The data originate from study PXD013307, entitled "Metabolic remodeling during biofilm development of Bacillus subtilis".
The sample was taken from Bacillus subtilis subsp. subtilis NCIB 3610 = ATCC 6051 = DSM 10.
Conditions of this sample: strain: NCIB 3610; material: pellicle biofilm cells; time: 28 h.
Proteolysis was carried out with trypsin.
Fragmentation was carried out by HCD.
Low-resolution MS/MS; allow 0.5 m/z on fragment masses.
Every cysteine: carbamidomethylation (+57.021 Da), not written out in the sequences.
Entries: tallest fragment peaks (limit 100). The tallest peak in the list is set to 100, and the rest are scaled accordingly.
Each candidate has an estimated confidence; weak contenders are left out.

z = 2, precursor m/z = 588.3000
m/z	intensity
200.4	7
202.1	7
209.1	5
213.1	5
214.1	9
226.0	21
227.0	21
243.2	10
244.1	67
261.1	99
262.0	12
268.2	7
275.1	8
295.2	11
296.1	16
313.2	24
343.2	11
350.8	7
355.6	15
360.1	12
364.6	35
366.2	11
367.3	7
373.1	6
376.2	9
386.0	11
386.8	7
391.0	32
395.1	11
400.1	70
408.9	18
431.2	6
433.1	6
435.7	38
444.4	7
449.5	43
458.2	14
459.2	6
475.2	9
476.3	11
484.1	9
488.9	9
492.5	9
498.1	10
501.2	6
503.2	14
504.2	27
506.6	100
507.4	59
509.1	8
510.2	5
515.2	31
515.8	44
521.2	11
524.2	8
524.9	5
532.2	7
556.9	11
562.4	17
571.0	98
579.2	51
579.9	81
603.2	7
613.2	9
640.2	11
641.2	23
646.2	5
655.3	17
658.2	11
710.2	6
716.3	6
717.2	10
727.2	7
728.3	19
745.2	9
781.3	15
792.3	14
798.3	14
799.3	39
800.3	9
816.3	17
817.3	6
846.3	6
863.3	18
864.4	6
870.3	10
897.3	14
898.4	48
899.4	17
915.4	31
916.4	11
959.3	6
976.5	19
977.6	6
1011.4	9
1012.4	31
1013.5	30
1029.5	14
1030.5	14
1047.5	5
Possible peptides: {"QAIAHHSAVNQ": 0.99}
Modified residues: none; Molecular formula: C49H78N18O16; Precursor mass error: +1.0 ppm; Source protein: Acetylornithine aminotransferase (argD, P36839); Residues: 375-385; Protein's organism: Bacillus subtilis
Ions assigned: 261.1: y2; 579.2: p-18^2; 915.4: b9; 504.2: b5-17; 313.2: b3; 641.2: b6-17; 728.3: b7-17; 976.5: y9; 863.3: y8; 816.3: b8; 655.3: y6; 296.1: b3-17; 1029.5: b10; 503.2: b5-18; 792.3: y7; 360.1: y3; 343.2: y3-17; 295.2: b3-18; 658.2: b6; 640.2: b6-18; 521.2: b5; 366.2: b4-18; 916.4: b9 M+1; 1011.4: b10-18; 745.2: b7; 488.9: y9^2; 524.2: y10^2; 727.2: b7-18; 977.6: y9 M+1; 501.2: y5-17; 846.3: y8-17; 817.3: b8 M+1; 431.2: y4; 864.4: y8 M+1; 1047.5: y10